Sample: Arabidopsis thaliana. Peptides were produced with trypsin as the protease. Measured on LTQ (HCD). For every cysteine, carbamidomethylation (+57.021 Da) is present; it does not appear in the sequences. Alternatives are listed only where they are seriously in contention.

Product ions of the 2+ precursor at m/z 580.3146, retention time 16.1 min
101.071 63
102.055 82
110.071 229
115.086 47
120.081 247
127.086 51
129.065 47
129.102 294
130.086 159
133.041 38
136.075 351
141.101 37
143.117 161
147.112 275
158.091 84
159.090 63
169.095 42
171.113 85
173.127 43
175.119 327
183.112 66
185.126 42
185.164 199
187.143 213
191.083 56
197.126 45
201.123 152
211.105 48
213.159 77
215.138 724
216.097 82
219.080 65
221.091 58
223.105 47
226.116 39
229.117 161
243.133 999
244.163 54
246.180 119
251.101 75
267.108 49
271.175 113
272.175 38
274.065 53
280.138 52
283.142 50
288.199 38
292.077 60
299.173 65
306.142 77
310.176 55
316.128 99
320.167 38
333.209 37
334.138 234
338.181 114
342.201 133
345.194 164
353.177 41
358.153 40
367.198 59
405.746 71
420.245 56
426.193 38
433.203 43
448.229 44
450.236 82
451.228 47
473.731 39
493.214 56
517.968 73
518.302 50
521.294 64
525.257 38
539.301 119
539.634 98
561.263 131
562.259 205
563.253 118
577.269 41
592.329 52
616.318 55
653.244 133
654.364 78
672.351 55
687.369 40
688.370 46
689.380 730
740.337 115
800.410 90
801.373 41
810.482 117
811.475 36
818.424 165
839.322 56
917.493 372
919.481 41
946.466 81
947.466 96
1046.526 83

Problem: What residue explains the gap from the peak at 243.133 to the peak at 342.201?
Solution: A residue mass of 99.068, that of valine (V), matches the observed gap of 99.068.

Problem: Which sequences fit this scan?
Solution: IEVEPATSSVK 99%

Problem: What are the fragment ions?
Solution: 102.055 is immonium E, 129.102 is y1-H2O, 130.086 is y1-NH3, 147.112 is y1, 215.138 is a2, 243.133 is b2, 246.180 is y2, 333.209 is y3, 342.201 is b3, 345.194 is y7 2+, 420.245 is y4, 521.294 is y5, 592.329 is y6, 672.351 is y7-NH3, 689.380 is y7, 800.410 is y8-H2O, 818.424 is y8, 917.493 is y9, 1046.526 is y10

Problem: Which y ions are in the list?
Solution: y1, y2, y3, y4, y5, y6, y7, y8, y9 and y10.